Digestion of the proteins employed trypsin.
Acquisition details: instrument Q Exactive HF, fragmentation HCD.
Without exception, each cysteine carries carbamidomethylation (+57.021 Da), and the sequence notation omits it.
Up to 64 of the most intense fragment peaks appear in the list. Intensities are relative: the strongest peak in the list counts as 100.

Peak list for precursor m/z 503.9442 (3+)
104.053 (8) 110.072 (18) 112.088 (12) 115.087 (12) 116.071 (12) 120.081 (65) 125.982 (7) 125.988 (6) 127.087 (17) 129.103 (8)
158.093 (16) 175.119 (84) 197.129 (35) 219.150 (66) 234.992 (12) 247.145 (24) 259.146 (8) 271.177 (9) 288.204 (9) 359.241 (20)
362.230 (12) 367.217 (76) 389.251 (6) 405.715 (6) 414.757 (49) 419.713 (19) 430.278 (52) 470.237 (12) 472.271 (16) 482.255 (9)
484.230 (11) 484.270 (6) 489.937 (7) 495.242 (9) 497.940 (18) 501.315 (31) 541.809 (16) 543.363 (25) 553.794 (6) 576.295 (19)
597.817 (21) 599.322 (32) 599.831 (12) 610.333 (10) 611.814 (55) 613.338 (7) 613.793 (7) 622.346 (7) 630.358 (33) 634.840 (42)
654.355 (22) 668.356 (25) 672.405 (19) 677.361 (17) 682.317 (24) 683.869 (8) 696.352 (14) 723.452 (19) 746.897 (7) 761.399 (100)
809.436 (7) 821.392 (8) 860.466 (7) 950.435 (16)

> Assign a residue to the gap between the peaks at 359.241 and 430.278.
For a gap of 71.037, the match is alanine (A), with residue mass 71.037.

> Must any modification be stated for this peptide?
Yes. On the peptide: cyclisation to pyroglutamate on the N-terminus.

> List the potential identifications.
[-17.0265]-QLADRDRELAALR (almost certain, 99%)

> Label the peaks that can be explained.
175.119 y1
288.204 y2
359.241 y3
430.278 y4
543.363 y5
672.405 y6
414.757 y7^2+
472.271 y8^2+
682.317 b6
419.713 b7^2+
484.230 b8^2+
576.295 b10^2+
611.814 b11^2+
668.356 b12^2+
158.093 y1-17
271.177 y2-17
541.809 y9-17^2+
599.322 y10-17^2+
634.840 y11-17^2+
821.392 b7-17
950.435 b8-17
197.129 a2
497.940 parent-18^3+
112.088 imm R-17

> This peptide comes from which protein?
Putative Outer membrane protein, OmpA/MotB family (NITINOP_3176, A0A0S4L0I5), residues 92 to 104.

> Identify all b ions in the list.
b6, b7, b8, b10, b11 and b12.

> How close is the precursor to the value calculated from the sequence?
+3.2 ppm, based on a calculated m/z of 503.9426.